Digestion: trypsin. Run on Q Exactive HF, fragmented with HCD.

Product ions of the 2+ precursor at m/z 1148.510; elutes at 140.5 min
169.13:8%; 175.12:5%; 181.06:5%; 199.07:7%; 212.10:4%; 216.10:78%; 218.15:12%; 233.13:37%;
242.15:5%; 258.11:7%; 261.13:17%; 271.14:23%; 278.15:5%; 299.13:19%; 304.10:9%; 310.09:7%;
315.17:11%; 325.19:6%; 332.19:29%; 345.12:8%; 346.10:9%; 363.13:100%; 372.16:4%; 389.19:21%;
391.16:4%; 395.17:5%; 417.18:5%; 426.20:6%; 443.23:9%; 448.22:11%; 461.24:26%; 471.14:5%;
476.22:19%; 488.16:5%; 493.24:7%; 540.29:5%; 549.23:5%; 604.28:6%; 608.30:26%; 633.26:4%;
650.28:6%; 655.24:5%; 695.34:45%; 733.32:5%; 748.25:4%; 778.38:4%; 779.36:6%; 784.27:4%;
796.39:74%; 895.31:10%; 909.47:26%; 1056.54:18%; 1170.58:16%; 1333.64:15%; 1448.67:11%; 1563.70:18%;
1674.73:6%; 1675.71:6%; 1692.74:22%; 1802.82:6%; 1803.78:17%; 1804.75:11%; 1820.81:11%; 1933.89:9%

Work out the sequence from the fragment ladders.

In neutral form, the 2+ precursor at m/z 1148.510 has a mass of 2295.005 Da.

The y ladder begins at 19.018 (water plus a proton) and is read from the C-terminus:
y2 218.15: +199.13 = maybe A + K; order not shown
y3 332.19: +114.04 = N
y4 461.24: +129.05 = E
y5 608.30: +147.06 = F
y6 695.34: +87.04 = S
y7 796.39: +101.05 = T
y8 909.47: +113.08 = L/I
y9 1056.54: +147.07 = F
y10 1170.58: +114.04 = N
y11 1333.64: +163.06 = Y
y12 1448.67: +115.03 = D
y13 1563.70: +115.03 = D
y14 1692.74: +129.04 = E
y15 1820.81: +128.07 = Q
y16 1933.89: +113.08 = L/I
Whole peptide (MH+) minus the last y ion: 362.12 = a gap, not read here

b series, read from the N-terminus, beginning at a proton (1.007):
b2 216.10: +215.09 = maybe N + T, or Q + S; order not shown
b3 363.13: +147.03 = M(+15.99)
b4 476.22: +113.09 = L/I
b5 604.28: +128.06 = Q
b6 733.32: +129.04 = E

Together the steps give [215.09]M[Oxidation]LQEDDYNFLTSFEN[199.13], with each open stretch written as its mass. Each L may be isoleucine.

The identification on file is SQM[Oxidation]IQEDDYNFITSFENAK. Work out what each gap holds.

215.09: SQ, 215.091 by calculation
199.13: AK, 199.132 by calculation
The peptide's calculated mass is 2295.000 Da.

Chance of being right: 99%
Ions assigned:
363.13 b3
216.10 b2
796.39 y7
695.34 y6
233.13 M[Oxidation]I-CO internal
332.19 y3
461.24 y4
909.47 y8
608.30 y5
1692.74 y14
389.19 QM[Oxidation]I internal
476.22 b4
299.13 b3-CH4SO
1563.70 y13
1056.54 y9
261.13 M[Oxidation]I internal
1803.78 y15-NH3
1170.58 y10
1333.64 y11
218.15 y2
1448.67 y12
1820.81 y15
448.22 a4
315.17 y3-NH3
443.23 y4-H2O
346.10 b3-NH3
1933.89 y16
345.12 b3-H2O
199.07 b2-NH3
258.11 QE internal
779.36 y7-NH3
604.28 b5
1674.73 y14-H2O
1675.71 y14-NH3
242.15 IQ internal
488.16 QEDD internal
733.32 b6
778.38 y7-H2O
391.16 FEN internal